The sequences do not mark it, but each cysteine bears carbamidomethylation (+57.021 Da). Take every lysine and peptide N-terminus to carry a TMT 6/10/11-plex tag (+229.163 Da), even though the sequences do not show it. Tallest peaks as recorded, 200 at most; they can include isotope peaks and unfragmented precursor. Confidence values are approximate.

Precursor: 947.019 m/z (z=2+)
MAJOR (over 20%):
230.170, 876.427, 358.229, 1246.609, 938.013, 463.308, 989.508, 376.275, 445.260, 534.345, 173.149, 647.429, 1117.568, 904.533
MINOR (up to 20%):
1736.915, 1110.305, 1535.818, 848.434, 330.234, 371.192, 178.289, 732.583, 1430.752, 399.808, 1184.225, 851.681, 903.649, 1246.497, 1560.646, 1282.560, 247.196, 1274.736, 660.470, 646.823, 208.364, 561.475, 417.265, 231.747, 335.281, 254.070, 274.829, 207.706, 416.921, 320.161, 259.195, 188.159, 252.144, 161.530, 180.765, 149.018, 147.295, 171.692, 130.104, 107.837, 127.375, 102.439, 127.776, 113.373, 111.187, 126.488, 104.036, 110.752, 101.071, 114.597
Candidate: QSGGTSEIQELASK
Match confidence: very strong, 99%
Calculated mass: 1892.0257 Da | Intensity explained: 52% | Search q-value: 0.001 | Protein: Purine-rich element-binding protein gamma (Purg, Q8R4E6) | Order taken from the database: G3-E7
What each peak is:
101.07: Imm-Q
230.17: intact tag
330.23: a1
358.23: b1
371.19: internal EIQ
376.28: y1
417.27: a2
445.26: b2
463.31: y2
534.35: y3
647.43: y4
848.43: a7
876.43: b7
904.53: y6
938.01: precursor-H2O^2
989.51: b8
1117.57: b9
1246.61: b10
1535.82: y13

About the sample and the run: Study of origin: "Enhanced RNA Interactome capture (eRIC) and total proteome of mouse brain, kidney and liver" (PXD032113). Sample species: Mus musculus. Recorded for this sample: strain: C57BL/6J; genotype: wild type. Digestion: trypsin. Run on Orbitrap Fusion Lumos.